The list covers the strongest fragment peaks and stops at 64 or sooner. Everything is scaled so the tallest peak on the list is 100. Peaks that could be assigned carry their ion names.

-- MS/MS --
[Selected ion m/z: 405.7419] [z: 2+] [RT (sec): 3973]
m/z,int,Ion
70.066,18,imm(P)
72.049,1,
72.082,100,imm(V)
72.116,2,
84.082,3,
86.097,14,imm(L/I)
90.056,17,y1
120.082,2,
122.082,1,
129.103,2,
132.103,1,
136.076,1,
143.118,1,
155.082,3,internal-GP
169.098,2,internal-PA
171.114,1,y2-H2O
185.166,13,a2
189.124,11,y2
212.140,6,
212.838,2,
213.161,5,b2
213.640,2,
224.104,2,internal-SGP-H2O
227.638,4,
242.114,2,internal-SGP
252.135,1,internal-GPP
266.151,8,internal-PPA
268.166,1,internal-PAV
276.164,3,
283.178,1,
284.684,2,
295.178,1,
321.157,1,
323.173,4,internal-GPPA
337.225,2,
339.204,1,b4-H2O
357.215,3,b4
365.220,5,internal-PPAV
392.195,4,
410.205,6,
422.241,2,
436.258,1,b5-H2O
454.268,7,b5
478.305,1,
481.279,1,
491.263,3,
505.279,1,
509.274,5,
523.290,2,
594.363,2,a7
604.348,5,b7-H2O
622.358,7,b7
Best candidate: VLSGPPAVA
Posterior probability: 95%
Calculated monoisotopic mass: 809.4647 Da
Backbone bonds with an ion: 5 of 8
Protein: Slit homolog 3 protein (SLIT3, O75094)
Protein positions: 25-33
Species: Homo sapiens
Order taken from the database: V1-L2, S3-G4, P6-A7

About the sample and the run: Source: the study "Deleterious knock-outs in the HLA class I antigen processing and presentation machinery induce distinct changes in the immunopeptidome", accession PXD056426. The sample comes from Homo sapiens. Conditions of this sample: strain: HAP1; material: cultured cells; extract: HLA class I immunopeptides (W6/32 immunoprecipitation). No enzymatic digestion preceded the measurement of these peptides. For these measurements the instrument was Q Exactive HF and fragmentation was done by HCD.